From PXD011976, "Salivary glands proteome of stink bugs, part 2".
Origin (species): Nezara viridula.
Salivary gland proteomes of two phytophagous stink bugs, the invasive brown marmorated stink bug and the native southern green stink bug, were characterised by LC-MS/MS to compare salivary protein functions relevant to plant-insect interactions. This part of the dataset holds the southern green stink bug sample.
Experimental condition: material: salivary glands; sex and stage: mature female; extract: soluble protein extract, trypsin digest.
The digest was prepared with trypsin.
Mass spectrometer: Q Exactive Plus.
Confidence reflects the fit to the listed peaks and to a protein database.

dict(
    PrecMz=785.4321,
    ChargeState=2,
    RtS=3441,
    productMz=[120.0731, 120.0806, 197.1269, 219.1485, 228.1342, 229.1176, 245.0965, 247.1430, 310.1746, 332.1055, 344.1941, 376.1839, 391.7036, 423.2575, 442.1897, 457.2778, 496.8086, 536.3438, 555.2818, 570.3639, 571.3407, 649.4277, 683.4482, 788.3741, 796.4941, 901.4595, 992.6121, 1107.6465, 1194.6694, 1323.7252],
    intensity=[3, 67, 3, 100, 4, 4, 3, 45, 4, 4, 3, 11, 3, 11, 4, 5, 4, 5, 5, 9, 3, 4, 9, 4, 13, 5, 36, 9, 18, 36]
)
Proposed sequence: FVESDPVFLILYK
P(correct): 0.99
Also possible: n/a
Theoretical neutral mass: 1568.8490 Da | Precursor mass error: +0.4 ppm | Bonds covered: 9 of 12 | From protein: Eukaryotic translation initiation factor 3 subunit L (NEZAVI_LOCUS8420, A0A9P0HB90) | Protein positions: 90-102
Marked peaks:
  219.15 a2
  120.08 immonium F
  247.14 b2
  992.61 y8
  1323.73 y11
  1194.67 y10
  796.49 y6
  376.18 b3
  423.26 y3
  570.36 int(PVFLI)
  1107.65 y9
  683.45 int(PVFLIL)
  536.34 y4
  457.28 int(PVFL)
  310.17 y2
  229.12 int(VE)
  332.11 int(ESD)
  496.81 y8++
  649.43 y5
  344.19 int(PVF)
  197.13 int(PV)